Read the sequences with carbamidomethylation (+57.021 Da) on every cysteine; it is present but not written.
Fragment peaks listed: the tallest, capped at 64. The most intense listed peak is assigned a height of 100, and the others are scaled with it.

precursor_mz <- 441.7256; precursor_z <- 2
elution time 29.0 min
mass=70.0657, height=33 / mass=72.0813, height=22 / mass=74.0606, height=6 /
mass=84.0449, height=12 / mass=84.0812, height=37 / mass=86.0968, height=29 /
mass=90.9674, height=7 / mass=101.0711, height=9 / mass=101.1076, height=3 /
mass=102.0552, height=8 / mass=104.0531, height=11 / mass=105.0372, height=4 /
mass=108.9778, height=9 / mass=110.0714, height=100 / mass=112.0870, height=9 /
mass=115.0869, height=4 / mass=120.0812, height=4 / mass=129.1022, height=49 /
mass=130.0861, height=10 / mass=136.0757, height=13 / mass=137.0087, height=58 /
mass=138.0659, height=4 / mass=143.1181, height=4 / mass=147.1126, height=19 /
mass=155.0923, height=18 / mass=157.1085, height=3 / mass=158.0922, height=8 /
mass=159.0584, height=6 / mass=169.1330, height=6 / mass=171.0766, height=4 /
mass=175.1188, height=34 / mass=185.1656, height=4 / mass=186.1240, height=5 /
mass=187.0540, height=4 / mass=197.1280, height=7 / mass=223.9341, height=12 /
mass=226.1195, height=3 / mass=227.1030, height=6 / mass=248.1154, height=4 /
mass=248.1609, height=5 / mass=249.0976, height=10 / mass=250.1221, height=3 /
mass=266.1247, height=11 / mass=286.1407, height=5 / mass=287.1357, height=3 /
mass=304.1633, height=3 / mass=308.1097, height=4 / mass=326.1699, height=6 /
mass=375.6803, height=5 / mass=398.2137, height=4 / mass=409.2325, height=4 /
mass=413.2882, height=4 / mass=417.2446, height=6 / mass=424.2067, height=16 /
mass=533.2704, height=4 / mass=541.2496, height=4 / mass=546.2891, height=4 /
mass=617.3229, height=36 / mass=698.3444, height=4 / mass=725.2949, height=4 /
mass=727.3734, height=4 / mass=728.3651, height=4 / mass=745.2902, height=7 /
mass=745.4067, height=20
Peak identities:
175.1188 → y1 +R
304.1633 → y2 +E
417.2446 → y3 +I
546.2891 → y4 +E
617.3229 → y5 +A
266.1247 → b2 +HQ
157.1085 → y1-H2O
158.0922 → y1-NH3
287.1357 → y2-NH3
727.3734 → y6-H2O
728.3651 → y6-NH3
248.1154 → b2-H2O
249.0976 → b2-NH3
84.0449 → E-H2O immonium
86.0968 → L/I immonium
101.0711 → Q immonium
102.0552 → E immonium
110.0714 → H immonium
112.0870 → R-NH3 immonium
Possible identities:
1. HQAEIER: 0.99
Modifications: none
Error: +1.3 ppm
Backbone bonds with an ion: 5 of 6
Residues whose order the peaks leave open: H1-Q2

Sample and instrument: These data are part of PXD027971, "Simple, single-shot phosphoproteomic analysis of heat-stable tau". Species listed for the study: Macaca mulatta and Rattus norvegicus. Recorded for this sample: material: dorsolateral prefrontal cortex; time: 19.5 years of age; age group: aged, low tau phosphorylation; extract: heat-stable fraction, total lysate (unenriched). Protease for the digest: trypsin. Instrument: Q Exactive.